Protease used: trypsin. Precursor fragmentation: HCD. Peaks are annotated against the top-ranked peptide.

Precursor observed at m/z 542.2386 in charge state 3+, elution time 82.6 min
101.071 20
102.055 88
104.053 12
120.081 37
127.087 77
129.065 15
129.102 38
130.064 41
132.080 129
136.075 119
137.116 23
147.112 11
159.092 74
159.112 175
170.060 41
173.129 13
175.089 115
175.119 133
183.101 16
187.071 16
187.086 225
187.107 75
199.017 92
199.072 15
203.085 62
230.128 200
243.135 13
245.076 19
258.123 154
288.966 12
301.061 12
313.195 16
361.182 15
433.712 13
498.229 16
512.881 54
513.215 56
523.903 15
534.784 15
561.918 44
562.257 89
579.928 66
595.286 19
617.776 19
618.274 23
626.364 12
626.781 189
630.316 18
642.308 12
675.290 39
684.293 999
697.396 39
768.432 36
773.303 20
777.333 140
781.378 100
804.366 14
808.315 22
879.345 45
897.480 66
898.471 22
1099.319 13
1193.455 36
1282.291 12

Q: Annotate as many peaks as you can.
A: [(684.293, "y11++"), (230.128, "a2"), (626.781, "y10++"), (258.123, "b2"), (777.333, "y12++"), (175.119, "y1"), (136.075, "immonium Y"), (562.257, "y9++"), (102.055, "immonium E"), (159.092, "immonium W"), (675.290, "y11-H2O++"), (618.274, "y10-H2O++ 13C"), (101.071, "immonium Q"), (595.286, "y5"), (617.776, "y10-H2O++"), (245.076, "DE internal"), (498.229, "y8++"), (187.071, "DA internal"), (361.182, "y3"), (433.712, "y7++")]

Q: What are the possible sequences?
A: AWDEQERDAYADR
Confidence: 0.99

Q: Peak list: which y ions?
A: y1, y3, y5, y7, y8, y9, y10, y11 and y12.

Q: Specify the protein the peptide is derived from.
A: Pyridine nucleotide-disulfide oxidoreductase domain-containing protein 2 (PYROXD2, Q8N2H3), residues 470 to 482.

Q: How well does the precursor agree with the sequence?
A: m/z calculated: 542.2377. Resulting error: +1.6 ppm.

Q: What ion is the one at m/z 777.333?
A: The identity of the m/z 777.333 peak is y12++: the last 12 residues (WDEQERDAYADR), charge 2+.